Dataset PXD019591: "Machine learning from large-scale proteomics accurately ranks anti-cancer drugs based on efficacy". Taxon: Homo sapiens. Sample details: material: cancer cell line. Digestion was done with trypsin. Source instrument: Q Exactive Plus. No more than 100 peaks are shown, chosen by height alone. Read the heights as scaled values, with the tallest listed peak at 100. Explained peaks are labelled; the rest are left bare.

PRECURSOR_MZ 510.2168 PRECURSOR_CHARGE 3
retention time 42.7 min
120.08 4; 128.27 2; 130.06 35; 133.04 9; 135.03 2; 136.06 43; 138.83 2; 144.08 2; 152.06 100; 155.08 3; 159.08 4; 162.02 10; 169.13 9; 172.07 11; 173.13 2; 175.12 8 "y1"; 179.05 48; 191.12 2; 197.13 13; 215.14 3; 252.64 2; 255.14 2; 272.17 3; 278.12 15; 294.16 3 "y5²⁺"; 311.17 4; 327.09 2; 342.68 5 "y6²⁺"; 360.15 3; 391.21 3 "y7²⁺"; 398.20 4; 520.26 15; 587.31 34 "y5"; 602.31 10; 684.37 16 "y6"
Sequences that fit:
1. ARS[Phospho]WS[Phospho]PPPEVSR, probability 90%
Modified residues: phosphorylation on S3 and phosphorylation on S5
Elemental formula: C60H95N19O24P2
Theoretical neutral mass: 1527.6273 Da
Error: +0.9 ppm
Cleavages seen: 4 of 11
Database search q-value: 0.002
From protein: Acetyl-coenzyme A synthetase, cytoplasmic (ACSS2, Q9NR19)
Location: 26-37
Neutral mass: 1527.629 Da